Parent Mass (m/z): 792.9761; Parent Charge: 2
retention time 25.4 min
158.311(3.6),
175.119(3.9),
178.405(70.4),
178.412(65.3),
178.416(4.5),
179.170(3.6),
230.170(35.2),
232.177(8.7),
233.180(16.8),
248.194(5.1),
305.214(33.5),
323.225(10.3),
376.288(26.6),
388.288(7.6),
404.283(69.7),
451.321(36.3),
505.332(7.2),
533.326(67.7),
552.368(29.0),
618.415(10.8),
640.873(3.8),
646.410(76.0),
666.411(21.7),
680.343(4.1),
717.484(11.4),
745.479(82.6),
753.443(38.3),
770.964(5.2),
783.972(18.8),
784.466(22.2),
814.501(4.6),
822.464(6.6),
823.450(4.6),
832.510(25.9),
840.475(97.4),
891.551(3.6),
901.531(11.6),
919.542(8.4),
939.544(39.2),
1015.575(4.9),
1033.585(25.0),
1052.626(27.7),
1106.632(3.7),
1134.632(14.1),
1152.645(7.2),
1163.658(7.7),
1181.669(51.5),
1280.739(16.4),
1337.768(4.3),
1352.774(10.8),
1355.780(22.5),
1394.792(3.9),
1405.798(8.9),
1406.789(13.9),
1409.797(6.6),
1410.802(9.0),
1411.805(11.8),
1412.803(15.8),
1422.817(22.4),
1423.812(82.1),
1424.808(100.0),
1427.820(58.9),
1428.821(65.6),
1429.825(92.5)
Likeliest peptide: (+304.21)-VELVSSNTK(+304.21) - very strong, 99%
PTMs: a TMTpro tag on the N-terminus and a TMTpro tag on K9
Elemental formula: C57[13C]14H123N13[15N]4O22
Calculated monoisotopic mass: 1583.9380 Da
Mass error: -0.2 ppm
Intensity explained: 53%
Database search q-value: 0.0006
Source protein: Very large A-kinase anchor protein (CRYBG3, Q68DQ2)
Residues: 783-791
Taxon: Homo sapiens
Residues whose order the peaks leave open: none
Fragment matches:
451.321: y1
552.368: y2
666.411: y3
753.443: y4
840.475: y5
939.544: y6
1052.626: y7
1181.669: y8
404.283: b1
533.326: b2
646.410: b3
745.479: b4
832.510: b5
919.542: b6
1033.585: b7
1134.632: b8
822.464: y5-H2O
823.450: y5-NH3
1163.658: y8-H2O
814.501: b5-H2O
901.531: b6-H2O
1015.575: b7-H2O
376.288: a1
505.332: a2
618.415: a3
717.484: a4
891.551: a6
1106.632: a8
783.972: p-H2O(2+)
784.466: p-NH3(2+)
305.214: whole tag

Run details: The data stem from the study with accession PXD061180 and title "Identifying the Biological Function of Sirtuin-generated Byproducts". The sample originates from Homo sapiens. Sample details: strain: HCT116; material: cell lysate; extract: soluble fraction after 48-58 °C heat gradient; multiplexed treatments: water control, O-acetyl-ADP-ribose, ADP-ribose, nicotinamide, NAD, AMP (1 mM each). Enzymatic digestion was performed using trypsin. MS/MS on Orbitrap Fusion Lumos, fragmentation by HCD.